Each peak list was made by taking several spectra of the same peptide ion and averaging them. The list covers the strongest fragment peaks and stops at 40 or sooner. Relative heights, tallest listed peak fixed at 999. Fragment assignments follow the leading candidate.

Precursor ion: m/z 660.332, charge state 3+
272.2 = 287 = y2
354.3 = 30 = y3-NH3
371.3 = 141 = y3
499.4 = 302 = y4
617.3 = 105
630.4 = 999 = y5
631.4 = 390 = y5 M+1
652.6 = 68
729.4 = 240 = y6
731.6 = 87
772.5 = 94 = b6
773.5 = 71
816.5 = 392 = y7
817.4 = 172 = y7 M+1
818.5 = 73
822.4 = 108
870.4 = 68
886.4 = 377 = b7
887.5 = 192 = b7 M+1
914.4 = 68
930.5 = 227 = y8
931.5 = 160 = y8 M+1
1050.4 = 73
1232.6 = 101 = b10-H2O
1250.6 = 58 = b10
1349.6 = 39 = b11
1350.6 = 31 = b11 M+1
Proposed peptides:
- KL(+6.02)M(+15.99)TEFNYNSVMQVPR [very high]
Modified residues: a heavy SILAC label on L2 and oxidation on M3; Elemental formula: C80[13C]6H137N23O26S2; From protein: Large ribosomal subunit protein uL5 (rplE, P62399); Protein's organism: Escherichia coli; Order not fixed by the main ion series: K1-F6, P15-R16

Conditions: The sample originates from Escherichia coli. Fragmentation type: HCD. Expect fragment mass errors of up to 0.5 m/z.